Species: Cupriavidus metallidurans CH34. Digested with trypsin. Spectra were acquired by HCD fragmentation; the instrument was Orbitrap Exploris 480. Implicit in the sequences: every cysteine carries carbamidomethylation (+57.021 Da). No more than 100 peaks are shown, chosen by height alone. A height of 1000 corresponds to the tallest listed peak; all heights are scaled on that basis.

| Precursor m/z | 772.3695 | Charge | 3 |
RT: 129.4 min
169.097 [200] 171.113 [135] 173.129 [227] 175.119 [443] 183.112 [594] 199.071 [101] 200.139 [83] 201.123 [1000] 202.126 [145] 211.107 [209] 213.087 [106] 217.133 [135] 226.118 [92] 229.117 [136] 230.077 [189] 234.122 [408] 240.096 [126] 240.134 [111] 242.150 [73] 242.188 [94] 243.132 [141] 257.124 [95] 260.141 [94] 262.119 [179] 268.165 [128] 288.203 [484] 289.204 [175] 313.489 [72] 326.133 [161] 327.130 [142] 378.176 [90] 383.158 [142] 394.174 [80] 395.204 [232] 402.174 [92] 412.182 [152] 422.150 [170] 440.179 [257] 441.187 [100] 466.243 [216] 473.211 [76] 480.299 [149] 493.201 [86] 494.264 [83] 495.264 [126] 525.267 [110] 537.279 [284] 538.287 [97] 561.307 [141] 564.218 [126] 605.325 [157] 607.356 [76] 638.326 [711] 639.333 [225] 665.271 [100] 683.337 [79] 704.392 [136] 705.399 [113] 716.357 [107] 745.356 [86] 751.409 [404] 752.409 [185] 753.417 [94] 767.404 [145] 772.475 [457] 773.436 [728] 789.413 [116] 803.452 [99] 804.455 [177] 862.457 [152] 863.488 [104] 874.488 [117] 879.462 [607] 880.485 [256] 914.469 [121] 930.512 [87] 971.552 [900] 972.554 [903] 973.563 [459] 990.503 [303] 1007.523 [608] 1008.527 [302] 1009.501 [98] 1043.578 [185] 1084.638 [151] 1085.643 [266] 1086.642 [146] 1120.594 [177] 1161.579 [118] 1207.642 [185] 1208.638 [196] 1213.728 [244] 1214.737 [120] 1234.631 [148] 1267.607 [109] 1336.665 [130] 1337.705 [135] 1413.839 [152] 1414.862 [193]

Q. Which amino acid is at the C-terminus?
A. Arginine, written R.

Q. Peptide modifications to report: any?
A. None.

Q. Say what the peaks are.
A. 638.326 y6; 1007.523 y9; 879.462 y8; 175.119 y1; 234.122 a2; 751.409 y7; 990.503 y9-NH3; 1008.527 y9 isotope; 537.279 y5; 395.204 y3; 639.333 y6 isotope; 466.243 y4; 1208.638 y11 isotope; 1207.642 y11; 752.409 y7 isotope; 262.119 b2; 422.150 b3; 564.218 b5; 495.264 y9-H2O(2+); 665.271 b6; 538.287 y5 isotope; 753.417 y7 2nd isotope; 378.176 y3-NH3

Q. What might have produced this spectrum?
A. NFCAATWQESIQQLTAAGYR, 0.99
Probably mixed in: EVDGGLETVSIKLPAVVTTDLR (3+, m/z 771.43): 229.117 b2; 288.203 y2; 605.325 y5; 704.392 y6; 971.552 y9; 1084.638 y10